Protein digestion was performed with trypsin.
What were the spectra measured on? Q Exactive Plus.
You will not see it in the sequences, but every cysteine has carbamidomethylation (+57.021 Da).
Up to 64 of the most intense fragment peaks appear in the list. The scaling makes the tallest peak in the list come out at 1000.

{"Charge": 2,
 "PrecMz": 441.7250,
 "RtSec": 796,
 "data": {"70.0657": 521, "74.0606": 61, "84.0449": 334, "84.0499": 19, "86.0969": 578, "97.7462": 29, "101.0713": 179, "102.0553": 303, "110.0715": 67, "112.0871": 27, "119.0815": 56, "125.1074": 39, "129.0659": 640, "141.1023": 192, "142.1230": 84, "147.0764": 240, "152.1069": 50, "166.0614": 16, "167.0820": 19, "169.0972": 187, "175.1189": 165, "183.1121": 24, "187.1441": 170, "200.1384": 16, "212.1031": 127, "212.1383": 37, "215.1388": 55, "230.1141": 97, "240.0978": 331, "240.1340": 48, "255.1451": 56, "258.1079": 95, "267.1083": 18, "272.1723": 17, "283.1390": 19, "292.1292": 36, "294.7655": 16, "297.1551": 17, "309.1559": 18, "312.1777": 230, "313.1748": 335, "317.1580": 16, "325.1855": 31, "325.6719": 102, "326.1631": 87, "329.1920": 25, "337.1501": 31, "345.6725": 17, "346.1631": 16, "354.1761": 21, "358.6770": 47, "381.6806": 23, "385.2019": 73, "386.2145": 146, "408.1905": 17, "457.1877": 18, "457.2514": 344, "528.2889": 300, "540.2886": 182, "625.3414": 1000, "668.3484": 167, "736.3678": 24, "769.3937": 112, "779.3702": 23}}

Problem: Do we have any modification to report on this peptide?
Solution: The answer is no.

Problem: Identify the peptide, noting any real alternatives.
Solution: EQPAAGGPR (confidence 99%)

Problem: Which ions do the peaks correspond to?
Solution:
- 625.3414: y7+
- 129.0659: internal AG
- 70.0657: imm. P
- 457.2514: y5+
- 313.1748: y7++
- 84.0449: imm. E-H2O
- 240.0978: b2-H2O+
- 102.0553: a1+
- 528.2889: y6+
- 141.1023: internal PA-CO
- 169.0972: internal PA
- 101.0713: imm. Q
- 175.1189: y1+
- 386.2145: y4+
- 212.1031: internal GGP
- 230.1141: a2+
- 258.1079: b2+
- 255.1451: y2-NH3+
- 240.1340: internal PAA
- 337.1501: b3-H2O+
- 112.0871: imm. R-NH3
- 329.1920: y3+
- 736.3678: y8-NH3+
- 354.1761: internal PAAGG
- 283.1390: internal AGGP
- 272.1723: y2+
- 297.1551: internal QPA
- 408.1905: b4-H2O+

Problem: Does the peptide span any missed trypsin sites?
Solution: No site was missed.

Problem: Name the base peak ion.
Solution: The ion y7+ accounts for m/z 625.3414: the last 7 residues (PAAGGPR), charge 1+.